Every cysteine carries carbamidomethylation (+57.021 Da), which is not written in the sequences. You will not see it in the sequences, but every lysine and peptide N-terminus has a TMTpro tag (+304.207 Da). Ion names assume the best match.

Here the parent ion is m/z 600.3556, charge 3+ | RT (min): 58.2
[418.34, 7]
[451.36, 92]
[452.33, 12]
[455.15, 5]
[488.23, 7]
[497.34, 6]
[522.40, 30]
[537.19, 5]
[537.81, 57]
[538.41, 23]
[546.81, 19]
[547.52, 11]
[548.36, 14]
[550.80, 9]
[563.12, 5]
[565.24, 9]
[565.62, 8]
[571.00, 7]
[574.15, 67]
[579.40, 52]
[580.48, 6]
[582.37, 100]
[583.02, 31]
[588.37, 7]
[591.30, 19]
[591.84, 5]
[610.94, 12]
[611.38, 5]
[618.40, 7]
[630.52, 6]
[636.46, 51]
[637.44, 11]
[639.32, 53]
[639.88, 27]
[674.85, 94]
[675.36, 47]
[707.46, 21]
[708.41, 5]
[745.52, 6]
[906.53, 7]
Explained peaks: 418.34 b1; 451.36 y1; 452.33 y1 iso1; 522.40 y2; 537.81 b9-H2O^2; 546.81 b9^2; 579.40 y3; 580.48 y3 iso1; 582.37 b10^2; 610.94 b11^2; 618.40 y4-H2O; 630.52 b12-H2O^2; 636.46 y4; 637.44 y4 iso1; 639.32 b12^2; 674.85 b13^2; 707.46 y5; 708.41 y5 iso1; 906.53 b7
Candidates:
* ISTGGSVSVAGGAK (near certain, 99%)
Intensity explained: 67%
Backbone bonds with an ion: 7 of 13
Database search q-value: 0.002
Source protein: Htaa domain-containing protein (KY5_2268c, A0A291Q6Z4)
Observed mass: 1798.045 Da
Order not fixed by the main ion series: S2-V7, S8-V9

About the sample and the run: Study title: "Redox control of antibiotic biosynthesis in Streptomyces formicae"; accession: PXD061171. The sample was prepared from Streptomyces formicae. Conditions of this sample: material: whole-cell biomass; medium: SFM agar; time: 5 days growth. Proteolysis was carried out with trypsin. Instrument: Orbitrap Eclipse, CID. Fragment tolerance: 0.5 m/z.